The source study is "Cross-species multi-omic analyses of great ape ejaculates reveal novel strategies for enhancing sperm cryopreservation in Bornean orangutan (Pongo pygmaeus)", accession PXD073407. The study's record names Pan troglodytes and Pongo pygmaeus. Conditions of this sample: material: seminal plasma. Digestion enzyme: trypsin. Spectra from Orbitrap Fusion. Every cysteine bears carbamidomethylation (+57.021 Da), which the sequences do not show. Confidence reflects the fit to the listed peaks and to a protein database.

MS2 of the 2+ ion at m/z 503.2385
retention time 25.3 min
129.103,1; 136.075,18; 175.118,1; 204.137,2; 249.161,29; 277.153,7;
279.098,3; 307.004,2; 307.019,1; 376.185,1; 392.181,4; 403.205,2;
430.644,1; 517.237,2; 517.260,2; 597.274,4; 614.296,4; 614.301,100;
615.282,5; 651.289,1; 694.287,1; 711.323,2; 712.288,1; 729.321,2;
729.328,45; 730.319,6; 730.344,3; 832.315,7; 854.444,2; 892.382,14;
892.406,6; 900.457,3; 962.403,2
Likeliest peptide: IYDPNNNR, probability 99%
Mods: none | Monoisotopic mass: 1004.4676 Da | Explained intensity: 81% | Bond coverage: 5 of 7 | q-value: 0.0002 | Observed mass: 1004.462 Da
Ions assigned:
m/z 175.118: y1
m/z 403.205: y3
m/z 614.301: y5
m/z 729.328: y6
m/z 892.382: y7
m/z 277.153: b2
m/z 392.181: b3
m/z 597.274: y5-NH3
m/z 711.323: y6-H2O
m/z 712.288: y6-NH3
m/z 249.161: a2
m/z 279.098: int YD
m/z 136.075: imm(Y)